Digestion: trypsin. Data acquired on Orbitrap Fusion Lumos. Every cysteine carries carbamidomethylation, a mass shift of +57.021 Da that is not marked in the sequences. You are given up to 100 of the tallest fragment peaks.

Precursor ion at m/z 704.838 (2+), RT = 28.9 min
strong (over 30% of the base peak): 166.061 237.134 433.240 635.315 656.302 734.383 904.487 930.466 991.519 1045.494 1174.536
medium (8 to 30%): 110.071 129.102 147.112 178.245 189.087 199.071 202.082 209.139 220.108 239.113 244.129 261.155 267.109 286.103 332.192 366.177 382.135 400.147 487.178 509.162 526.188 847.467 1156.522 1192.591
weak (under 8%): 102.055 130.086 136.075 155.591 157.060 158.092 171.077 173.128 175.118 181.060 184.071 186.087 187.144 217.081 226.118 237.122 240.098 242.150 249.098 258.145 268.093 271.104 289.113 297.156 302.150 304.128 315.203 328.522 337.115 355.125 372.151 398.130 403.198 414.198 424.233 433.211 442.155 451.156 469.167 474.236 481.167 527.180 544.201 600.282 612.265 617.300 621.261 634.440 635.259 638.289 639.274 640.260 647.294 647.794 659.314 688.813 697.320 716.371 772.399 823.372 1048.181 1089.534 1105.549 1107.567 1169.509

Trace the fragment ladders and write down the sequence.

Precursor neutral mass is 1407.661 Da (m/z 704.838, charge state 2+).

The y series goes from the C-terminus, and its starting value is water plus a proton (19.018):
y1 147.112: +128.094 = K
y2 261.155: +114.043 = N
y3 332.192: +71.037 = A
y4 433.240: +101.048 = T
y ion 635.315: +202.075 = a mass that would fit A + M, or D + S
y ion 734.383: +99.068 = V
y ion 847.467: +113.084 = L/I
y ion 904.487: +57.020 = G
y ion 991.519: +87.032 = S
y ion 1192.591: +201.072 = a mass that would fit N + S
Intact peptide (MH+) less the final y ion: 216.08 = a mass that would fit D + T, or E + S

These singly charged ions give only part of the sequence: {216.08}{201.072}SGLV{202.075}TANK. Mass does not tell L from I, so L stands for either.

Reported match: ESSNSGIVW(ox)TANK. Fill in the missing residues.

216.08: ES, 216.075 by calculation
201.072: SN, 201.075 by calculation
202.075: W(ox), 202.074 by calculation
Whole peptide: calculated 1407.663 Da, measured 1407.661.

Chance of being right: 0.90
Fragment assignments:
ion	m/z
y6	734.383
y5	635.315
y8	904.487
y4	433.240
y9	991.519
y2	261.155
y1-H2O	129.102
y3	332.192
b5-H2O	487.178
y1	147.112
b2-H2O	199.071
y7	847.467
y11	1192.591
b3-H2O	286.103
a2	189.087
b4-H2O	400.147
y2-NH3	244.129
a1	102.055
b2	217.081
y1-NH3	130.086
int VW(ox)T	403.198
y6-H2O	716.371
int VW(ox)TA	474.236
b6-H2O	544.201
y5-H2O	617.300
int SSN-H2O	271.104
int SGI	258.145
int SSN	289.113
y7^2	424.233